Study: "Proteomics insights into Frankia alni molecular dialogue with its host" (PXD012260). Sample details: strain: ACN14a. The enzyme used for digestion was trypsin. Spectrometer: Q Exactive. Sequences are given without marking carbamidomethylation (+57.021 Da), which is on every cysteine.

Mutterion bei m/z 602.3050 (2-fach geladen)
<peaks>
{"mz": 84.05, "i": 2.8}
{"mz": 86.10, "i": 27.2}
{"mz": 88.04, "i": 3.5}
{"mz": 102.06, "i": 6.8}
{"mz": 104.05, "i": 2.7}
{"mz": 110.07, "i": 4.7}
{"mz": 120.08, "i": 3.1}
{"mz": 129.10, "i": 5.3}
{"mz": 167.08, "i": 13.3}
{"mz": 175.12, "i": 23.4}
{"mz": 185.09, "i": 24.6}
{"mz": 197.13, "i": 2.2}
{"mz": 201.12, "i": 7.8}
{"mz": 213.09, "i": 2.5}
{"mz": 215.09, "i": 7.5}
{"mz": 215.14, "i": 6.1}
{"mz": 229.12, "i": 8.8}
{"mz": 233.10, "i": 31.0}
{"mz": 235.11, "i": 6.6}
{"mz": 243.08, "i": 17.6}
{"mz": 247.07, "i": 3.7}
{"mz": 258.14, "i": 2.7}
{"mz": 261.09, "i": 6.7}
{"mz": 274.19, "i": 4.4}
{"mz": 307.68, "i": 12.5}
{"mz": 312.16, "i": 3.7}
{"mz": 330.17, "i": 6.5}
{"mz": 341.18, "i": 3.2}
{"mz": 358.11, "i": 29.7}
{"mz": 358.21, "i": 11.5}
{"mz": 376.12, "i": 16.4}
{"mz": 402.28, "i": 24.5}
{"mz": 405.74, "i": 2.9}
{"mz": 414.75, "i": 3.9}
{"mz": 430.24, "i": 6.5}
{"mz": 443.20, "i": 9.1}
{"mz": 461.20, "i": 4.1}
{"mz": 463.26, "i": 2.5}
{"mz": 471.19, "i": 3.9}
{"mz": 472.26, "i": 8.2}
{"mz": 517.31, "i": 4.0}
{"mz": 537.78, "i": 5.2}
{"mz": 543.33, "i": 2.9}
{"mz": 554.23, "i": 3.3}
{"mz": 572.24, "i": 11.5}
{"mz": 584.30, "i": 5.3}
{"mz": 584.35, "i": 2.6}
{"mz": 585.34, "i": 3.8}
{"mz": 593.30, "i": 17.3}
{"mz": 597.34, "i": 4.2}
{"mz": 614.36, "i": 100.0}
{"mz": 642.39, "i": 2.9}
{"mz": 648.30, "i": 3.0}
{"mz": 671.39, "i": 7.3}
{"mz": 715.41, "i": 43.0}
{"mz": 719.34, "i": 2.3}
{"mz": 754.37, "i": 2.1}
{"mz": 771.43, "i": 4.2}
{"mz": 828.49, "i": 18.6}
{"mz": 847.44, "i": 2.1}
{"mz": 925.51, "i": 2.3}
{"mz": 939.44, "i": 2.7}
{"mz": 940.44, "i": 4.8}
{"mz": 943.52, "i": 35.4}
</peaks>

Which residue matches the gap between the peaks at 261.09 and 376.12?
The gap amounts to 115.03; the matching residue is aspartate (D) at residue mass 115.03.

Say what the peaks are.
y1 +R at 175.12 | y2 +V at 274.19 | y3 +K at 402.28 | y4 +D at 517.31 | y5 +P at 614.36 | y5(2+) at 307.68 | y6 +T at 715.41 | y6(2+) at 358.21 | y7 +L at 828.49 | y7(2+) at 414.75 | y8 +D at 943.52 | y8(2+) at 472.26 | y9(2+) +M at 537.78 | b2 +EM at 261.09 | b3 +D at 376.12 | y5-NH3 at 597.34 | y7-H2O(2+) at 405.74 | y8-H2O at 925.51 | y8-H2O(2+) at 463.26 | b2-H2O at 243.08 | b3-H2O at 358.11 | b4-H2O at 471.19 | b5-H2O at 572.24 | a1 at 102.06 | a2 at 233.10 | parent-H2O(2+) at 593.30 | internal PD-CO at 185.09 | internal LT-H2O at 197.13 | internal DL-CO at 201.12 | internal PD at 213.09 | internal LT at 215.14 | internal DL at 229.12 | internal MD at 247.07 | internal DLT-H2O at 312.16 | internal DLT at 330.17 | internal PDK at 341.18 | Imm-E-H2O at 84.05 | Imm-L/I at 86.10 | Imm-D at 88.04 | Imm-M at 104.05

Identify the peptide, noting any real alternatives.
EMDLTPDKVR
P(correct): 0.99
Likely also present: GSESAEVIPTGR/2 at m/z 601.80, with y4 at 430.24 | y5 at 543.33 | y6 at 642.39 | y7 at 771.43